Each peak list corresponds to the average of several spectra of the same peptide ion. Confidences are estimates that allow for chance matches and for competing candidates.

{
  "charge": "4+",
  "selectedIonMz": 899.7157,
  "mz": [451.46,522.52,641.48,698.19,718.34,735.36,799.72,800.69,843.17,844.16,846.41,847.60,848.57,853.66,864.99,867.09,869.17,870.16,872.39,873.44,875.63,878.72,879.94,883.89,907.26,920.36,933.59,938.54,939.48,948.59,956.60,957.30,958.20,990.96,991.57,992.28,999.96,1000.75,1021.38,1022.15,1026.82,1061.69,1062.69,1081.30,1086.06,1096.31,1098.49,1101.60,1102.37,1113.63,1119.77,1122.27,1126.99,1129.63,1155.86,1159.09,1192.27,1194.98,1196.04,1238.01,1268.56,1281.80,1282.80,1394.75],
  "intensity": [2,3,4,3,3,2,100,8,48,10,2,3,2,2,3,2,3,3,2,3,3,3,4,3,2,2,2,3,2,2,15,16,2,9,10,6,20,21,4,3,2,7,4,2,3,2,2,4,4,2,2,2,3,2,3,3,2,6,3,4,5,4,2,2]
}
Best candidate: [iTRAQ8plex]-QATLETLGYLC[Carbamidomethyl]EEVSPDVVEQEHVNK[iTRAQ8plex] [0.90]
Molecular formula: C142[13C]14H251N39[15N]2O53S; Calculated mass: 3594.8337 Da; Protein match: Importin subunit beta-1 (KPNB1, Q9FJD4)
Identified fragments: y(11)^2 at 799.72 | y(12)^2 at 843.17 | b(15)^2 at 999.96 | y(14)^2 at 957.30 | b(14)^2 at 956.60 | b(15)-H2O^2 at 990.96 | b(7) at 1061.69 | b(7) isotope at 1062.69 | b(9) at 1281.80 | b(4) at 718.34 | b(5) at 847.60 | b(6) at 948.59 | y(1) at 451.46 | b(9) isotope at 1282.80 | b(10) at 1394.75

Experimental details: The sample analysed here came from Arabidopsis thaliana. Fragment ions were generated by CID. Fragment masses are of low resolution, good to about 0.5 m/z.